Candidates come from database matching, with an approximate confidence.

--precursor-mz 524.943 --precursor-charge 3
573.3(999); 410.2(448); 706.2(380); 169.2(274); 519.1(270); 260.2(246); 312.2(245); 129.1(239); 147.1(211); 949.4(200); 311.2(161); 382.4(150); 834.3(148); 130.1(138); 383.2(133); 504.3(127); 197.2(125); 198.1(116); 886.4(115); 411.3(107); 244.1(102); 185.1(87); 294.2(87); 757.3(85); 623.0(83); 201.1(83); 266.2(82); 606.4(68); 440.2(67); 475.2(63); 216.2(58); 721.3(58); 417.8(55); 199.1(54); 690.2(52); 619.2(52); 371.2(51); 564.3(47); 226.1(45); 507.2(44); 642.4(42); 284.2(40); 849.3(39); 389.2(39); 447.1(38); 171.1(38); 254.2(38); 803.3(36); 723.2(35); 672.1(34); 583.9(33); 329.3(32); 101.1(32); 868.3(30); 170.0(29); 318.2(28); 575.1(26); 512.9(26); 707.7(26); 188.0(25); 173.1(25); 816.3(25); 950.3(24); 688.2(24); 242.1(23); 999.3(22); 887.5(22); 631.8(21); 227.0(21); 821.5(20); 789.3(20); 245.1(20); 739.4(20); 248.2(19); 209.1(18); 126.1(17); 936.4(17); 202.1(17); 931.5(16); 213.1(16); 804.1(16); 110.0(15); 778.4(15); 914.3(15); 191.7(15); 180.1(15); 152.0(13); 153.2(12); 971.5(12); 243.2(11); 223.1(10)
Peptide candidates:
1. QSLVPVDKSDDELK [99%]
Elemental formula: C67H113N17O26
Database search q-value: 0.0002
Measured neutral mass: 1571.807 Da
Assigned peaks: 147.1 (y1) | 260.2 (y2) | 389.2 (y3) | 504.3 (y4) | 619.2 (y5) | 706.2 (y6) | 834.3 (y7) | 417.8 (y7++) | 949.4 (y8) | 475.2 (y8++) | 573.3 (y10++) | 623.0 (y11++) | 329.3 (b3) | 739.4 (b7) | 129.1 (y1-H2O) | 242.1 (y2-H2O) | 371.2 (y3-H2O) | 816.3 (y7-H2O) | 311.2 (b3-H2O) | 410.2 (b4-H2O) | 606.4 (b6-H2O) | 101.1 (a1) | 188.0 (a2) | 519.1 (precursor-H2O+++) | 411.3 (b4-H2O 13C) | 950.3 (y8 13C)

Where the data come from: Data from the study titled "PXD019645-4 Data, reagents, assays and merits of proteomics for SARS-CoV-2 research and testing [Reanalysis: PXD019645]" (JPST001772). enzyme=trypsin. Source instrument: Orbitrap Fusion Lumos. Expect fragment mass errors of up to 0.5 m/z.